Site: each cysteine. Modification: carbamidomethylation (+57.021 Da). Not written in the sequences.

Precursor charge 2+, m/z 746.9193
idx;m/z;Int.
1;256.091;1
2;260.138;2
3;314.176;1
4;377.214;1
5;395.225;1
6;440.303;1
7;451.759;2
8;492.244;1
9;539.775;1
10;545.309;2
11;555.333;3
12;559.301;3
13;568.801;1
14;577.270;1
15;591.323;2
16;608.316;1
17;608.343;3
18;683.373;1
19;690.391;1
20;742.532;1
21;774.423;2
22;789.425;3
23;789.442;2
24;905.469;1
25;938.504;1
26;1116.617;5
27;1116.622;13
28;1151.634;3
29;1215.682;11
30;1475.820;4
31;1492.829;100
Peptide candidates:
#1 VLEGRPHIVDVMK: 0.99
PTMs: none | Calculated monoisotopic mass: 1491.8232 Da | Precursor error: +0.6 ppm | Matched intensity: 76% | Backbone bonds with an ion: 7 of 12 | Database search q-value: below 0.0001 | Organism: Caulobacter vibrioides | Measured neutral mass: 1491.824 Da
Peak annotations: 492.244 -> y4 | 591.323 -> y5 | 938.504 -> y8 | 1151.634 -> y10 | 555.333 -> b5 | 789.442 -> b7 | 395.225 -> b7^2 | 451.759 -> b8^2 | 1116.617 -> b10 | 1215.682 -> b11 | 608.343 -> b11^2 | 1492.829 -> precursor

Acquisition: Source species: Caulobacter vibrioides NA1000. Peptides were generated by digestion with trypsin. Spectra from timsTOF Pro.